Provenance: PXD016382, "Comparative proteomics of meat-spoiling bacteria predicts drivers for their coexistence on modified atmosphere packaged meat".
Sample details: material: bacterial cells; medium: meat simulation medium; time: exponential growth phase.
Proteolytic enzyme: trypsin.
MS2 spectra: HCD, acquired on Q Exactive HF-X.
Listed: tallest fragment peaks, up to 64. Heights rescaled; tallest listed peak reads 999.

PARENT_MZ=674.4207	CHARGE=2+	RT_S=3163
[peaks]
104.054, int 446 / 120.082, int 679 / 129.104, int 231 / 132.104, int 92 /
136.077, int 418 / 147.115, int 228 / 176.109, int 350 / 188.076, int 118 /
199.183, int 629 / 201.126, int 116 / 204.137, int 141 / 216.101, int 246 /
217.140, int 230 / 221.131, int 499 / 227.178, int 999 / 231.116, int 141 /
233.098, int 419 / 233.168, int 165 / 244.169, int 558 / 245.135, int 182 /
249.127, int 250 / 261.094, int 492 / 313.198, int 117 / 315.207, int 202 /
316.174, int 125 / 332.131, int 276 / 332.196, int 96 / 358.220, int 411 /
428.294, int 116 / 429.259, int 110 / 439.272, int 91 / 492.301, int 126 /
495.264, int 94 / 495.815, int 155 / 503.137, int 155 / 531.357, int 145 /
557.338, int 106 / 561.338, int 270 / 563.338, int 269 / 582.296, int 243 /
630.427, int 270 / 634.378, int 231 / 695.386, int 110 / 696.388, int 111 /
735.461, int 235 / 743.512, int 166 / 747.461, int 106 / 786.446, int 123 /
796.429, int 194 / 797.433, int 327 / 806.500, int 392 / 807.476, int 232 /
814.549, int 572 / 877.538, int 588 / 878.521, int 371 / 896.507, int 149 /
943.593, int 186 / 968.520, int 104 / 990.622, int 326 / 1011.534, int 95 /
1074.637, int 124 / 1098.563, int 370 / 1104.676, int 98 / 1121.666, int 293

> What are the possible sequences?
LLMLAAGHILAPK, high, 99%

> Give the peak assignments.
104.054	imm(M)
129.104	y1-H2O+
147.115	y1+
199.183	a2+
227.178	b2+
244.169	y2+
315.207	y3+
316.174	int. MLA
358.220	b3+
428.294	y4+
429.259	int. LMLA
439.272	y9++
495.815	y10++
561.338	y11++
735.461	y7+
806.500	y8+
877.538	y9+
990.622	y10+
1104.676	b11+
1121.666	y11+
Probable co-eluting peptide: FTSDVTLSYQGK [z=2] - y2+ 204.137, b2+ 249.127, y3+ 332.196, y4+ 495.264, y5+ 582.296, y6+ 695.386, y7+ 796.429